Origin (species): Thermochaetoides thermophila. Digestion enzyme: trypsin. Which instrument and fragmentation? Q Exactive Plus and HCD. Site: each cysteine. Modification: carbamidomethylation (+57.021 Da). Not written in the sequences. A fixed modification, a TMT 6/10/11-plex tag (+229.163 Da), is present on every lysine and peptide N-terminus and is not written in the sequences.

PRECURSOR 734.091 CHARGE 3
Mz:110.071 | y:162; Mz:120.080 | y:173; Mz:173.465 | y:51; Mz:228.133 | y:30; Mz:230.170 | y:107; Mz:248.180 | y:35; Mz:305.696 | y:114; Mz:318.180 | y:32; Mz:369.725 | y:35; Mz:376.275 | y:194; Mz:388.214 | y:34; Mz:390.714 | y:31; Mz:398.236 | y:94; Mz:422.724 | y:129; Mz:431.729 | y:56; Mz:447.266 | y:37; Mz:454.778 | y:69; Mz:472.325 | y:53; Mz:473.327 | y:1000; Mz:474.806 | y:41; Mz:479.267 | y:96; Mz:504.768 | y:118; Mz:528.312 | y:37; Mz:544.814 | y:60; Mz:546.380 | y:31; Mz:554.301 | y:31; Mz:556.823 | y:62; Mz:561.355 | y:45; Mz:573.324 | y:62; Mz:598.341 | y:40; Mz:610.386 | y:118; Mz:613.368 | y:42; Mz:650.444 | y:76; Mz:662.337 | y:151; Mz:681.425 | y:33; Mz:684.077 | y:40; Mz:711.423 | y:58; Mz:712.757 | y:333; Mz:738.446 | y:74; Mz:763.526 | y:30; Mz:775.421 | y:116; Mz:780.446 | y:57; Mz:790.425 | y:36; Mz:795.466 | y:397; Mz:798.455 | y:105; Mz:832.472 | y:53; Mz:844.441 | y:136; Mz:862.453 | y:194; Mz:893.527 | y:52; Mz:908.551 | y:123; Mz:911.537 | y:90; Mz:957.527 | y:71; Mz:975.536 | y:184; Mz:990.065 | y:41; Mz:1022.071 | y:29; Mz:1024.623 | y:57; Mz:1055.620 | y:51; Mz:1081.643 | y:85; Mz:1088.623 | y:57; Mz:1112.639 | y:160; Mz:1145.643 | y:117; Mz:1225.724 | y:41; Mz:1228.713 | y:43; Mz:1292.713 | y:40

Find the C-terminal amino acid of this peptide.
Lysine (K)

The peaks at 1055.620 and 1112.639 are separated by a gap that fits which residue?
A difference of 57.019 is observed; it matches glycine (G), residue mass 57.021.

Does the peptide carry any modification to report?
Yes (oxidation on M1).

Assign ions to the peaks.
* 110.07 = immonium H
* 120.08 = immonium F
* 228.13 = LGG internal
* 230.17 = intact tag
* 305.70 = y3(2+)
* 318.18 = IGF internal
* 369.73 = y5(2+)
* 376.28 = y1
* 398.24 = y6(2+)
* 454.78 = y7(2+)
* 473.33 = y2
* 528.31 = y8(2+)
* 556.82 = y9(2+)
* 598.34 = b4-64
* 610.39 = y3
* 613.37 = y10(2+)
* 662.34 = b4
* 681.43 = y4
* 711.42 = b5-64
* 712.76 = precursor-64(3+)
* 738.45 = y5
* 775.42 = b5
* 795.47 = y6
* 798.46 = b6-64
* 844.44 = b6-18
* 862.45 = b6
* 908.55 = y7
* 911.54 = b7-64
* 957.53 = b7-18
* 975.54 = b7
* 1024.62 = b8-64
* 1055.62 = y8
* 1081.64 = b9-64
* 1088.62 = b8
* 1112.64 = y9
* 1145.64 = b9
* 1225.72 = y10
* 1228.71 = b10-64
* 1292.71 = b10

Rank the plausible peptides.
{"M[Oxidation]EGVISIIGFLGGAHPK": 0.99}

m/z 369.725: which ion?
m/z 369.725: y5(2+), the last 5 residues (GAHPK), charge 2+.

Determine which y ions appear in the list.
y1, y2, y3, y4, y5, y6, y7, y8, y9 and y10.

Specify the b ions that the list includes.
b4, b5, b6, b7, b8, b9 and b10.